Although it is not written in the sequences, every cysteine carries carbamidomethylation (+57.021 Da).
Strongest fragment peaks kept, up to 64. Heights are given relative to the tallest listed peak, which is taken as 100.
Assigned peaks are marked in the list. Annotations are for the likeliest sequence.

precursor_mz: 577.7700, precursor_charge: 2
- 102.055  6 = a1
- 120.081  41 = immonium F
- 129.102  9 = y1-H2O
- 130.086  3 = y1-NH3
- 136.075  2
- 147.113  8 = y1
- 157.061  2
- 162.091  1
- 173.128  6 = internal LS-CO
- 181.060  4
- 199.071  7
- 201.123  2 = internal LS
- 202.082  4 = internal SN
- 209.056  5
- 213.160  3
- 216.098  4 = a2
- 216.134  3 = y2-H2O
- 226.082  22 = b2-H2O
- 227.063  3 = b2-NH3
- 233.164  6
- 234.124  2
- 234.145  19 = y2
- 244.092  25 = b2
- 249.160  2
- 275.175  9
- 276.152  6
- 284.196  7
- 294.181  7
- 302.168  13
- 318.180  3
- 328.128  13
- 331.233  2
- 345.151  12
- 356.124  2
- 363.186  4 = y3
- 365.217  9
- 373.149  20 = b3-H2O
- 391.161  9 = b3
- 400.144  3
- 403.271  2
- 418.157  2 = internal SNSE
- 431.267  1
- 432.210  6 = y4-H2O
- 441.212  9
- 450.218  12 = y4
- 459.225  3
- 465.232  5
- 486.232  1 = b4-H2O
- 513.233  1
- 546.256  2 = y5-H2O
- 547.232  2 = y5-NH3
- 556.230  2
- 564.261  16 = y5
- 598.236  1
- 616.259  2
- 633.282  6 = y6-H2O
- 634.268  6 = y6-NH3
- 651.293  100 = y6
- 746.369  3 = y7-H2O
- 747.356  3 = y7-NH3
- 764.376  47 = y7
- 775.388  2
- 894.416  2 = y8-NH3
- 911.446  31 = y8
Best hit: ENFLSNSESK
Estimated probability: 0.99
Formula: C48H75N13O20
Monoisotopic mass: 1153.5251 Da
Share of listed intensity explained: 74%
Observed mass: 1153.525 Da
Order not fixed by the main ion series: E1-N2

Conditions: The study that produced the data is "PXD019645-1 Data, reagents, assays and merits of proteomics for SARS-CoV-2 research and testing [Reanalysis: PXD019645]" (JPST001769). Protease used: trypsin. Instrument of acquisition: Orbitrap Fusion Lumos.